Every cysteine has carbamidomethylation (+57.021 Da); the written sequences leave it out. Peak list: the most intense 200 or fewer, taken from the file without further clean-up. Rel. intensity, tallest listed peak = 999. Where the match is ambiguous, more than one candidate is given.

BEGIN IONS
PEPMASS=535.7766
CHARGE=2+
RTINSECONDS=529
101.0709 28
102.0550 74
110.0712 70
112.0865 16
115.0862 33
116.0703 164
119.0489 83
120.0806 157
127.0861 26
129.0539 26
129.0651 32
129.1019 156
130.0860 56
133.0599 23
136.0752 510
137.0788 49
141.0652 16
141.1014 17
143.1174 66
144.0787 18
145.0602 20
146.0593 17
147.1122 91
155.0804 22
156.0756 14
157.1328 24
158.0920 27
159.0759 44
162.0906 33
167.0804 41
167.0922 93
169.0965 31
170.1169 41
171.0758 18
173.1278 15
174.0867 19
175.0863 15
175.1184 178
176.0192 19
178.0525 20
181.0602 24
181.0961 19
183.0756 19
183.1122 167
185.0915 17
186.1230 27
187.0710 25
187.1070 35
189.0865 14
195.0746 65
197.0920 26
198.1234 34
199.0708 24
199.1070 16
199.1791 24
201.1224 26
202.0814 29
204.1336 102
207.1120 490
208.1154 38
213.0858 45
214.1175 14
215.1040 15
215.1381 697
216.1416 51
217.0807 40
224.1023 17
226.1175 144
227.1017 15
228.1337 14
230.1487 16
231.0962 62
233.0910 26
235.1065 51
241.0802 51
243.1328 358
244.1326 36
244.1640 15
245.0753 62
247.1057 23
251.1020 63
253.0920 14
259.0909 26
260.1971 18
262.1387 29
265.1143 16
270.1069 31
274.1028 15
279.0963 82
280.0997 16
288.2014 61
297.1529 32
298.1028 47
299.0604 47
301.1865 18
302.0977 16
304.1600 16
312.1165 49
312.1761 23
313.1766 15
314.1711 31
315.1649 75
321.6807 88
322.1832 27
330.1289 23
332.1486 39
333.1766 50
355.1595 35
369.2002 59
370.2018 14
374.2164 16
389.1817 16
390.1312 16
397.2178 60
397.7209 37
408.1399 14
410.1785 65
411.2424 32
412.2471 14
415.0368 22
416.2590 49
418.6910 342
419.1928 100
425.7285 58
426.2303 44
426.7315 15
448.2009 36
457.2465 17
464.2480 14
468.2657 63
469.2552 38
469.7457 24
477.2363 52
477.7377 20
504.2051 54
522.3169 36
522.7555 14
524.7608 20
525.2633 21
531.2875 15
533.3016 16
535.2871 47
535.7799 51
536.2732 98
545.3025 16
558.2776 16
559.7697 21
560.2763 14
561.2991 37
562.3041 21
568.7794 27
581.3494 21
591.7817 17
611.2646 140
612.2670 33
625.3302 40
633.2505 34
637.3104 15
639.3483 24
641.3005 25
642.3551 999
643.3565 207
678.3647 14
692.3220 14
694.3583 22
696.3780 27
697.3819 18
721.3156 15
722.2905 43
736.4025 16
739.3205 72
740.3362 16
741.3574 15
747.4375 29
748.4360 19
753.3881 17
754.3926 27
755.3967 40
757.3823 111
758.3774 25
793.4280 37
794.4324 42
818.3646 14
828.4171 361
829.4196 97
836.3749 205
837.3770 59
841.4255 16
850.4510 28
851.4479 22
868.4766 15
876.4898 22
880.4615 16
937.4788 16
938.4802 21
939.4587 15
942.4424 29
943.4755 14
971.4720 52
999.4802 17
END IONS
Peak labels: Imm-Q = 101.0709, Imm-E = 102.0550, Imm-R-NH3 = 112.0865, y1-NH3 = 158.0920, y1 = 175.1184, a2 = 215.1381, a2 iso1 = 216.1416, b2 = 243.1328, y2 = 288.2014, internal-E(me)AD-H2O = 312.1165, b3 = 314.1711, y5++ = 321.6807, y5++ iso1 = 322.1832, internal-E(me)AD = 330.1289, internal-PEQ = 355.1595, y3 = 416.2590, y8-H2O++ = 477.2363, y8-H2O++ iso1 = 477.7377, y4 = 545.3025, y5-NH3 = 625.3302, y5 = 642.3551, y5 iso1 = 643.3565, y6 = 757.3823, y7 = 828.4171, y7 iso1 = 829.4196, y8 = 971.4720
Putative IDs:
* VE(me)ADPEQLR (prob. 90%)
Elemental formula: C45H75N13O17; Monoisotopic mass: 1069.5404 Da; Precursor mass error: -1.6 ppm; From protein: Beta-ureidopropionase (pyd3, Q964D8); Position in protein: 62-70; Taxon: Dictyostelium discoideum

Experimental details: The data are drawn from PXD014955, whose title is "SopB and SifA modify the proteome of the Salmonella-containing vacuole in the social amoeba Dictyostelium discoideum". Species listed for the study: Dictyostelium discoideum and Salmonella enterica subsp. enterica serovar Typhimurium str. 14028S. Recorded for this sample: fraction: gel slice 6. Digested with trypsin. MS instrument: Q Exactive | fragmentation: HCD.